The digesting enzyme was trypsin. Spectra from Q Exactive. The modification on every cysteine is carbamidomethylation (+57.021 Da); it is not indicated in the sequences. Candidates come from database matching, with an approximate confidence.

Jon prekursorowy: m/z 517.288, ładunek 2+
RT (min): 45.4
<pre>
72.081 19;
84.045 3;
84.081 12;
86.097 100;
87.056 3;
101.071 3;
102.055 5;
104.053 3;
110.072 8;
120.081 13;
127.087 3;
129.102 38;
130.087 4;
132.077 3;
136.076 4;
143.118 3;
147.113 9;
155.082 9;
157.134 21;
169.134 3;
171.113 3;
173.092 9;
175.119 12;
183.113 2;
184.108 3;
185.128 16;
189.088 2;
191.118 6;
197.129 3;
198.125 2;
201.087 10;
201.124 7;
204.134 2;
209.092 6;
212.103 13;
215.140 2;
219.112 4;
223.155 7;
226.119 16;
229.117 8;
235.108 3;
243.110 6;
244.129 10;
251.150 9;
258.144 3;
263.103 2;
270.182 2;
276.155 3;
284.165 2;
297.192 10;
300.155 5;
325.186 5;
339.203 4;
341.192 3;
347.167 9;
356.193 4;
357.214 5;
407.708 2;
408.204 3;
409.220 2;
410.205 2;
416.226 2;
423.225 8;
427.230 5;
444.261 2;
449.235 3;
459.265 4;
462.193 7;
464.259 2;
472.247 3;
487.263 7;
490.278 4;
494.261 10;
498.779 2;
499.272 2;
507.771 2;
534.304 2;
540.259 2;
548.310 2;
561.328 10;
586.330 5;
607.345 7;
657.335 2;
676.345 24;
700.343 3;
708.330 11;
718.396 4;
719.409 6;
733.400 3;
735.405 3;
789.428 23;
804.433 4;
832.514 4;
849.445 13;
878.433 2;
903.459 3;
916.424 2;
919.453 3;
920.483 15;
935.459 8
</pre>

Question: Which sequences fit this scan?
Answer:
1. IANQLAFEK [high, 99%]

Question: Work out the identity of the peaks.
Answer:
m/z 84.045: imm(E-H2O)
m/z 84.081: imm(K-NH3)
m/z 86.097: imm(L/I)
m/z 87.056: imm(N)
m/z 101.071: imm(Q)
m/z 102.055: imm(E)
m/z 120.081: imm(F)
m/z 129.102: y1-H2O
m/z 130.087: y1-NH3
m/z 147.113: y1
m/z 157.134: a2
m/z 185.128: b2
m/z 258.144: y2-H2O
m/z 276.155: y2
m/z 356.193: internal NQL
m/z 409.220: b4-H2O
m/z 410.205: b4-NH3
m/z 416.226: y7-H2O(2+)
m/z 423.225: y3
m/z 427.230: b4
m/z 494.261: y4
m/z 607.345: y5
m/z 735.405: y6
m/z 849.445: y7
m/z 903.459: y8-NH3
m/z 920.483: y8

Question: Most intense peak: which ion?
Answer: For m/z 86.097, the assignment is imm(L/I): the immonium ion of leucine or isoleucine.